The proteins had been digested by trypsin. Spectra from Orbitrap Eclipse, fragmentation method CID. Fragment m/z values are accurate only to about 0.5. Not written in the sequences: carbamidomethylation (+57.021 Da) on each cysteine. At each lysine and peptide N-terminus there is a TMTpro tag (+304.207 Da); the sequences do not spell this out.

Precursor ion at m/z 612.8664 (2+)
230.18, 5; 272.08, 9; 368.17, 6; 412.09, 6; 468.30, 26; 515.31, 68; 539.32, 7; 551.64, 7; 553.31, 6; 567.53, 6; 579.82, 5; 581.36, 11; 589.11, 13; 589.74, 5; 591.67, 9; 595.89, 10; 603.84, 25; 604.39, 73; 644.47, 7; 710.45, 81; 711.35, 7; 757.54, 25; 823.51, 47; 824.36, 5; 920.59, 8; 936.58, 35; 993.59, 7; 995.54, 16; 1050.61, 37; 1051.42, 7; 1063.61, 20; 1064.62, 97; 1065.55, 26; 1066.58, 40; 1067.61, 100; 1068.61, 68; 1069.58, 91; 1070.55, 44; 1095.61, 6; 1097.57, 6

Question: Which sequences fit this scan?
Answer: YLELLNR
Reliability: near certain, 99%

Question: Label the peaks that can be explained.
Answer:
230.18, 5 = none; 272.08, 9 = y2-NH3; 368.17, 6 = none; 412.09, 6 = none; 468.30, 26 = b1; 515.31, 68 = y4; 539.32, 7 = none; 551.64, 7 = none; 553.31, 6 = a2; 567.53, 6 = none; 579.82, 5 = none; 581.36, 11 = b2; 589.11, 13 = none; 589.74, 5 = none; 591.67, 9 = none; 595.89, 10 = none; 603.84, 25 = prec-H2O^2; 604.39, 73 = none; 644.47, 7 = y5; 710.45, 81 = b3; 711.35, 7 = b3 isotope; 757.54, 25 = y6; 823.51, 47 = b4; 824.36, 5 = b4 isotope; 920.59, 8 = none; 936.58, 35 = b5; 993.59, 7 = none; 995.54, 16 = none; 1050.61, 37 = b6; 1051.42, 7 = b6 isotope; 1063.61, 20 = none; 1064.62, 97 = none; 1065.55, 26 = none; 1066.58, 40 = none; 1067.61, 100 = none; 1068.61, 68 = none; 1069.58, 91 = none; 1070.55, 44 = none; 1095.61, 6 = none; 1097.57, 6 = none

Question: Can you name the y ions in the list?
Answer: y4, y5 and y6.